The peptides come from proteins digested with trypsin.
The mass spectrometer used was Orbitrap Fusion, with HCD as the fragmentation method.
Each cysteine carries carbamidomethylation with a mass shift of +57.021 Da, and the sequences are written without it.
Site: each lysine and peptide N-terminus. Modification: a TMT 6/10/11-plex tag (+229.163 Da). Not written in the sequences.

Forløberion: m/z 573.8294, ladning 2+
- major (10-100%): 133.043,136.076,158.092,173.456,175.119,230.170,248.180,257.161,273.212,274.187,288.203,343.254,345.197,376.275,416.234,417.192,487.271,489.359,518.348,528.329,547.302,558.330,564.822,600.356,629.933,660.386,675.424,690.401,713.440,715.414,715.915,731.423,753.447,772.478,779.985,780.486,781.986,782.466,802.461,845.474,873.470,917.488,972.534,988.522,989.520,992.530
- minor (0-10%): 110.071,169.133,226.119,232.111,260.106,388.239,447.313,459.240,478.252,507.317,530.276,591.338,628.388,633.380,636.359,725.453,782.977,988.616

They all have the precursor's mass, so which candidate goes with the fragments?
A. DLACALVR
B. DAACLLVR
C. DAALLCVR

Option C. Matched ions (b and y): 6 for A, 10 for B and 13 for C.

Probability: 99%
Assigned peaks: 133.043 [immonium C(cam)], 158.092 [y1-NH3], 175.119 [y1], 230.170 [whole tag], 257.161 [y2-NH3], 274.187 [y2], 345.197 [b1], 388.239 [a2], 416.234 [b2], 417.192 [y3-NH3], 487.271 [b3], 530.276 [y4-NH3], 547.302 [y4], 564.822 [p-H2O++], 600.356 [b4], 660.386 [y5], 713.440 [b5], 731.423 [y6], 802.461 [y7], 845.474 [a6], 873.470 [b6], 972.534 [b7]